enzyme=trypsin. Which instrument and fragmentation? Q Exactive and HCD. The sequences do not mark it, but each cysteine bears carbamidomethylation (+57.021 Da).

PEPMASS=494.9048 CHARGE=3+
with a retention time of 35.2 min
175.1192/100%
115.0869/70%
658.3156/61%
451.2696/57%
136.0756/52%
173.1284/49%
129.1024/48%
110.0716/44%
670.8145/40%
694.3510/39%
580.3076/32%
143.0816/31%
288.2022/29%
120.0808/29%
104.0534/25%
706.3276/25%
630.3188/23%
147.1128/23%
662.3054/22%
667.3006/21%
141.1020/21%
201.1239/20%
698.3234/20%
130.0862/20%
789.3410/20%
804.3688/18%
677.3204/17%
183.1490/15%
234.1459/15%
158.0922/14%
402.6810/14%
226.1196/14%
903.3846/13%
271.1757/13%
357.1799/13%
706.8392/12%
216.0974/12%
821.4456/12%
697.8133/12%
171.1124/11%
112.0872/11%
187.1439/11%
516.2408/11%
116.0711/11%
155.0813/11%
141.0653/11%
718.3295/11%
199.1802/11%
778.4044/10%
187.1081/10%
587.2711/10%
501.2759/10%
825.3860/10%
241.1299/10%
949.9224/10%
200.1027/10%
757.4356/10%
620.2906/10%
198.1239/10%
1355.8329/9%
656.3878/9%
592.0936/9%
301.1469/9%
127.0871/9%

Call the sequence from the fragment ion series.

In neutral form, the 3+ precursor at m/z 494.9048 has a mass of 1481.693 Da.

The y ions, taken from the C-terminus, build up from water plus a proton (19.018):
y1 175.1192: +156.1014 = R
y2 288.2022: +113.0830 = L/I
y3 451.2696: +163.0674 = Y
y4 580.3076: +129.0380 = E
y5 694.3510: +114.0434 = N
y6 825.3860: +131.0350 = M
Subtracting the last y ion from MH+: 657.31 = a gap of unknown composition

b ladder (N-terminus first), start = proton (1.007):
b2 143.0816: +142.0743 = maybe A + A
b? 658.3156: +515.2340 = a gap of unknown composition
b? 789.3410: +131.0254 = M
b? 903.3846: +114.0436 = N

Result: [142.0743 Da][515.2340 Da]MNEYLR, incomplete where a mass is shown. Mass does not tell L from I, so L stands for either.

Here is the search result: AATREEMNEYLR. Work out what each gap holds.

- AA: calculated 142.074, observed 142.0743
- TREE: calculated 515.234, observed 515.2340
Peptide mass: 1481.693 Da (calculated).

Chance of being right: 99%
Identified fragments:
104.0534 → immonium M
112.0872 → immonium R-NH3
115.0869 → a2
136.0756 → immonium Y
143.0816 → b2
158.0922 → y1-NH3
175.1192 → y1
226.1196 → b3-H2O
271.1757 → y2-NH3
288.2022 → y2
451.2696 → y3
516.2408 → internal TREE
580.3076 → y4
620.2906 → y9++
630.3188 → a6
658.3156 → b6
662.3054 → y10-NH3++
670.8145 → y10++
677.3204 → y5-NH3
694.3510 → y5
697.8133 → y11-NH3++
706.3276 → y11++
789.3410 → b7
825.3860 → y6
903.3846 → b8